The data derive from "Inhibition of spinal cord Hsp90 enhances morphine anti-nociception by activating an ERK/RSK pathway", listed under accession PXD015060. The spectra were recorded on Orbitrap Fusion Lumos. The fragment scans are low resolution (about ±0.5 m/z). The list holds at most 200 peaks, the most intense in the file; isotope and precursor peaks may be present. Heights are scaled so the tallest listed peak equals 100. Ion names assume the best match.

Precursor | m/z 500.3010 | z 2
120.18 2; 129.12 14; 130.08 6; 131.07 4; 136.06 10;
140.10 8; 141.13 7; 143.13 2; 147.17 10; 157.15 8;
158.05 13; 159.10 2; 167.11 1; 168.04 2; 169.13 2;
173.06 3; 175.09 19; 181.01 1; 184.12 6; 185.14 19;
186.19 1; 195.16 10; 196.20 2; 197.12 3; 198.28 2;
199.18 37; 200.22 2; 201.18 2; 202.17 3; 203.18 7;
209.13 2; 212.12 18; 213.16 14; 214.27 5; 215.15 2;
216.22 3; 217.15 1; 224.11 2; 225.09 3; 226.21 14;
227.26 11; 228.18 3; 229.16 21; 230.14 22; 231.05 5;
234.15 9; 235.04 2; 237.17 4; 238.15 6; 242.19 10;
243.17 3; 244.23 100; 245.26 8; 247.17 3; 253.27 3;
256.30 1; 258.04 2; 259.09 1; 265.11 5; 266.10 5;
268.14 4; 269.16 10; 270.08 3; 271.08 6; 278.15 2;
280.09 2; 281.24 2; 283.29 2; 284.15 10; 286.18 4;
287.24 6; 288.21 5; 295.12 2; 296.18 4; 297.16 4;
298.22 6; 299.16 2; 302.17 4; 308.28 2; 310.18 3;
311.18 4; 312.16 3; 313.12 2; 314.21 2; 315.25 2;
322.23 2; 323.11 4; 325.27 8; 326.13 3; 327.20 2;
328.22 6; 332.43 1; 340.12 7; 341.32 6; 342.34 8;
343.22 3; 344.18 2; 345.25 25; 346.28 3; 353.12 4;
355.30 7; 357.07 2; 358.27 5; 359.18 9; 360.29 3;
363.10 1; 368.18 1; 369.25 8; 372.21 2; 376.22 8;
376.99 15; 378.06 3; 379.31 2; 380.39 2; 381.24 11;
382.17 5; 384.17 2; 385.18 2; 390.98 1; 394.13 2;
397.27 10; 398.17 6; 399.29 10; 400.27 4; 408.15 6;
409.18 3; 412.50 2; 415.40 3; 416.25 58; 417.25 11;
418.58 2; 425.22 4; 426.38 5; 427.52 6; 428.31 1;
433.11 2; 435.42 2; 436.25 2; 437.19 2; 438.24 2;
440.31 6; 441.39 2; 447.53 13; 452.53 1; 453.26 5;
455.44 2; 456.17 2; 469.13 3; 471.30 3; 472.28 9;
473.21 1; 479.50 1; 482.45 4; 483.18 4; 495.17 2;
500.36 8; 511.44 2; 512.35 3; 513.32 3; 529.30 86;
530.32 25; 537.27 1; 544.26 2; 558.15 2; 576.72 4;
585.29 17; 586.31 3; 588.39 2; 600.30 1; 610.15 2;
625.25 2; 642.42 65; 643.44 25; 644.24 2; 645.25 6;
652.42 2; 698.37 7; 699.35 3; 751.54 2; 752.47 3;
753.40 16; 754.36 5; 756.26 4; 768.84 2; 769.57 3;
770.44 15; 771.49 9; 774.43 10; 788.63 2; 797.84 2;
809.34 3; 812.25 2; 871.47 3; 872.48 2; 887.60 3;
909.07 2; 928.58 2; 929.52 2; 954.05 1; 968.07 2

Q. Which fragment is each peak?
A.
ion	m/z
y1+	175.09
y2+	288.21
y3+	345.25
y4+	416.25
y5+	529.30
y6+	642.42
y7+	770.44
y9+	928.58
b2+	129.12
b3+	230.14
b5+	471.30
y1-H2O+	157.15
y1-NH3+	158.05
y5-NH3+	512.35
y7-NH3+	753.40
b3-H2O+	212.12
b4-H2O+	340.12
b5-H2O+	453.26
a3+	202.17
y4+ isotope	417.25
y5+ isotope	530.32
y6+ isotope	643.44
y7-NH3+ isotope	754.36
y7+ isotope	771.49
y9+ isotope	929.52

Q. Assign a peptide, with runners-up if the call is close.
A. AGTQLLAGLR - fairly high